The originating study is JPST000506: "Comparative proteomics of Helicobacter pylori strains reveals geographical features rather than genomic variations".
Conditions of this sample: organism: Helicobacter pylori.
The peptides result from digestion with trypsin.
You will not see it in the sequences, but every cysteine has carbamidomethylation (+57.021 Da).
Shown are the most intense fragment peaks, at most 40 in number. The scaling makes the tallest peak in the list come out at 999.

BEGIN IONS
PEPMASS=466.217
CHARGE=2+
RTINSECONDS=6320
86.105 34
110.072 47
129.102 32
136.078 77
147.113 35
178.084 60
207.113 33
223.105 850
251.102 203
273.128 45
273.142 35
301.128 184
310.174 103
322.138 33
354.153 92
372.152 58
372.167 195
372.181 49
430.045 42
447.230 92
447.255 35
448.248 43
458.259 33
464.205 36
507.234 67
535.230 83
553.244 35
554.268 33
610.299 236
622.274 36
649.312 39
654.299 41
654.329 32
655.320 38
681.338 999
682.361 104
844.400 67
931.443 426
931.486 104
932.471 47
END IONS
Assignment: SYAYHYK
Match probability: 99%
Modified residues: none; Formula: C45H58N10O12; Theoretical neutral mass: 930.4236 Da; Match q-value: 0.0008; Order not fixed by the main ion series: none
What each peak is: immonium H 110.072, y1-H2O 129.102, immonium Y 136.078, y1 147.113, a2 223.105, b2 251.102, internal YH 301.128, y2 310.174, b3 322.138, internal AYH 372.167, y3 447.230, internal YAYH 535.230, y4 610.299, b5 622.274, y5 681.338, y6 844.400